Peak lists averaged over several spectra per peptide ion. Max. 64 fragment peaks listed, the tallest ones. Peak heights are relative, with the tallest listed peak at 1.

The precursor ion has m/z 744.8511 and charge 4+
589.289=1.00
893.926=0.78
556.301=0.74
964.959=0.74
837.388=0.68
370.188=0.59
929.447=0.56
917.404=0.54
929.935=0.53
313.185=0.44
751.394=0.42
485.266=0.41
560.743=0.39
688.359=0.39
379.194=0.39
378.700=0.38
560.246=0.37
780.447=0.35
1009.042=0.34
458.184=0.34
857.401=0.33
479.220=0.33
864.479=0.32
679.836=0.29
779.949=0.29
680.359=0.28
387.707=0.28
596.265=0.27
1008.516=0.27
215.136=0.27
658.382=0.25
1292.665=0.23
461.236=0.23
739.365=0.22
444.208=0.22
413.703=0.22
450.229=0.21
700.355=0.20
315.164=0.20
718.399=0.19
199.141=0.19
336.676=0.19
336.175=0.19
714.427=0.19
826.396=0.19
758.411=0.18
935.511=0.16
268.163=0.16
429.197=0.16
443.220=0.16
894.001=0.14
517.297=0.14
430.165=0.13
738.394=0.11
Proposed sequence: QAITAAGSGC(+57.02)MAALDAEHYLQEVGAQEGK (very likely, 90%)
Chemical formula: C124H198N36O45S2 | Monoisotopic mass: 2975.3753 Da | Intensity explained: 51% | Backbone bonds with an ion: 13 of 28 | Residues whose order the peaks leave open: Q1-I3, T4-A5, G7-S8, G9-C10, D15-E17, H18-E22, G24-A25, Q26-K29
Fragment annotation: 461.236 y4, 589.289 y6, 688.359 y7, 679.836 y12²⁺, 837.388 y15²⁺, 893.926 y16²⁺, 929.447 y17²⁺, 964.959 y18²⁺, 313.185 b3, 485.266 b5, 556.301 b6, 700.355 b8, 917.404 b10, 315.164 y3-H2O, 443.220 y4-H2O, 444.208 y4-NH3, 336.175 y7-NH3²⁺, 739.365 b9-H2O, 215.136 internal IT, 429.197 internal LDAE, 430.165 internal EHY, 929.935 y17²⁺ isotope

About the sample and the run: Taxon: Zea mays. Fragmentation by CID.